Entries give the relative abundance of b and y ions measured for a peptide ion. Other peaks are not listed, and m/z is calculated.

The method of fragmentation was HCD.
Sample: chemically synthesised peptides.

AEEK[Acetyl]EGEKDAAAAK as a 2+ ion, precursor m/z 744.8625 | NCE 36
860.45 [999] [y9],
201.09 [799] [b2],
989.49 [749] [y10],
218.15 [709] [y2],
147.11 [659] [y1],
580.30 [460] [y11++],
431.26 [430] [y5],
289.19 [400] [y3],
674.38 [330] [y7],
546.29 [300] [y6],
500.24 [250] [b4],
644.82 [210] [y12++],
360.22 [190] [y4],
1159.60 [190] [y11],
1058.46 [170] [b9],
1129.50 [160] [b10],
1200.54 [150] [b11],
330.13 [140] [b3],
629.28 [130] [b5],
565.25 [80] [b10++],
709.34 [80] [y13++],
1288.64 [80] [y12],
529.74 [70] [b9++],
815.34 [70] [b7],
803.43 [60] [y8]

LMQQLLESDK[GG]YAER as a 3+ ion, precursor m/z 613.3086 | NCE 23
797.40 [999] [y12++],
767.88 [689] [b12++],
862.92 [470] [y13++],
245.13 [390] [b2],
491.73 [390] [y7++],
733.37 [360] [y11++],
612.80 [300] [y9++],
538.26 [250] [y4],
556.25 [250] [y8++],
669.34 [220] [y10++],
856.46 [190] [b7],
982.46 [190] [y7],
375.20 [170] [y3],
175.12 [130] [y1],
1111.50 [110] [y8],
501.25 [100] [b4],
390.70 [90] [y5++],
373.19 [80] [b3],
304.16 [70] [y2]

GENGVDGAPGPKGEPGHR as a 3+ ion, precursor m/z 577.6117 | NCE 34
637.82 [999] [y13++],
516.27 [979] [y10++],
580.30 [450] [y12++],
466.25 [290] [y4],
715.86 [280] [y15++],
1031.54 [240] [y10],
187.07 [220] [b2],
687.35 [170] [y14++],
772.88 [140] [y16++],
652.32 [130] [y6],
175.12 [110] [y1],
439.24 [90] [y8++],
467.75 [80] [y9++],
551.79 [70] [y11++],
568.77 [70] [b13++],
877.46 [60] [y8],
358.14 [50] [b4],
934.49 [50] [y9],
301.11 [40] [b3],
595.29 [40] [y5],
780.41 [30] [y7],
312.18 [20] [y2],
390.71 [20] [y7++]

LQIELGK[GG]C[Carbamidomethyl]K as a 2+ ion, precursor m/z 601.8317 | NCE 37
242.15 [999] [b2],
961.51 [699] [y7],
606.30 [649] [y4],
719.39 [589] [y5],
848.43 [500] [y6],
147.11 [460] [y1],
307.14 [370] [y2],
549.28 [240] [y3],
355.23 [50] [b3],
484.28 [40] [b4],
1089.57 [40] [y8]

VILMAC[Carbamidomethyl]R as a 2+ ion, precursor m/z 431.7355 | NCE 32
650.31 [999] [y5],
537.23 [370] [y4],
175.12 [220] [y1],
213.16 [210] [b2],
406.19 [180] [y3],
763.40 [110] [y6],
335.15 [20] [y2]

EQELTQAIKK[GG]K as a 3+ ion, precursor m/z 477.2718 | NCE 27
465.79 [999] [y7++],
586.85 [759] [y9++],
522.33 [480] [y8++],
415.27 [190] [y6++],
701.47 [170] [y5],
147.11 [90] [y1],
630.43 [90] [y4],
351.24 [80] [y5++],
258.11 [50] [b2],
829.53 [40] [y6],
930.57 [40] [y7],
315.72 [20] [y4++],
650.88 [20] [y10++]

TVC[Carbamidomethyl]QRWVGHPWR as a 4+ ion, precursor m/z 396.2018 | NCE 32
458.25 [999] [y3],
175.12 [290] [y1],
229.63 [270] [y3++],
461.23 [210] [y10+++],
652.33 [200] [y5],
361.20 [190] [y2],
691.34 [180] [y10++],
201.12 [110] [b2],
611.32 [90] [y9++],
298.16 [60] [y4++],
595.31 [60] [y4],
199.11 [40] [y4+++],
494.25 [40] [y11+++],
547.29 [40] [y8++],
937.48 [20] [y7],
326.67 [10] [y5++],
407.88 [10] [y9+++],
987.48 [10] [b8]

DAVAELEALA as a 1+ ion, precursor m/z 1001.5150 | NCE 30
486.22 [999] [b5],
599.30 [689] [b6],
286.14 [669] [b3],
728.35 [589] [b7],
357.18 [569] [b4],
799.38 [320] [b8],
187.07 [180] [b2]